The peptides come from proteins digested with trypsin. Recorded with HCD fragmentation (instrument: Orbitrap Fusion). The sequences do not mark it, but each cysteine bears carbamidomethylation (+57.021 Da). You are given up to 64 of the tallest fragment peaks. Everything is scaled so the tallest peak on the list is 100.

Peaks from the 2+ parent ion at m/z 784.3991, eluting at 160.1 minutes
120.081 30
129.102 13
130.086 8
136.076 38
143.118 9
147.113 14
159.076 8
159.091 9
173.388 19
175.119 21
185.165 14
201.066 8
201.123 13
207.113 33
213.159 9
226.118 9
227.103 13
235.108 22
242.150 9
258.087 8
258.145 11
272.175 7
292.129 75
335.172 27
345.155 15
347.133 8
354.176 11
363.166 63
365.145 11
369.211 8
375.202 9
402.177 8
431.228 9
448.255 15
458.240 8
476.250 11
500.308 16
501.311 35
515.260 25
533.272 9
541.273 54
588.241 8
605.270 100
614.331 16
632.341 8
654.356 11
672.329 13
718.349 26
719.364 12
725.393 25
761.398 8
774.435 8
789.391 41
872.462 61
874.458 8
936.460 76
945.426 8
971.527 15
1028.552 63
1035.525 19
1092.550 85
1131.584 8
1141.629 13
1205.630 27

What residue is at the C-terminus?
The residue is arginine (R).

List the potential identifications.
1. SFGAIGVFAIPEM[+15.9949]GR [confident]

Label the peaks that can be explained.
120.081 -> Imm-F, 175.119 -> y1, 207.113 -> a2, 227.103 -> int PE, 235.108 -> b2, 242.150 -> int GAI, 292.129 -> b3, 335.172 -> a4, 345.155 -> b4-H2O, 363.166 -> b4, 375.202 -> int GVFA, 448.255 -> a5, 458.240 -> b5-H2O, 476.250 -> b5, 515.260 -> b6-H2O, 533.272 -> b6, 541.273 -> y5-CH4SO, 588.241 -> y5-NH3, 605.270 -> y5, 614.331 -> b7-H2O, 632.341 -> b7, 654.356 -> y6-CH4SO, 718.349 -> y6, 725.393 -> y7-CH4SO, 761.398 -> b8-H2O, 789.391 -> y7, 872.462 -> y8-CH4SO, 936.460 -> y8, 971.527 -> y9-CH4SO, 1028.552 -> y10-CH4SO, 1035.525 -> y9, 1092.550 -> y10, 1141.629 -> y11-CH4SO, 1205.630 -> y11

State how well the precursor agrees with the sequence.
Since the calculated m/z is 784.4005, the error works out to -1.8 ppm.

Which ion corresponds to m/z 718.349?
m/z 718.349, ion y6, the last 6 residues (IPEMGR), charge 1+.

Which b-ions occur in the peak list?
b2, b3, b4, b5, b6 and b7.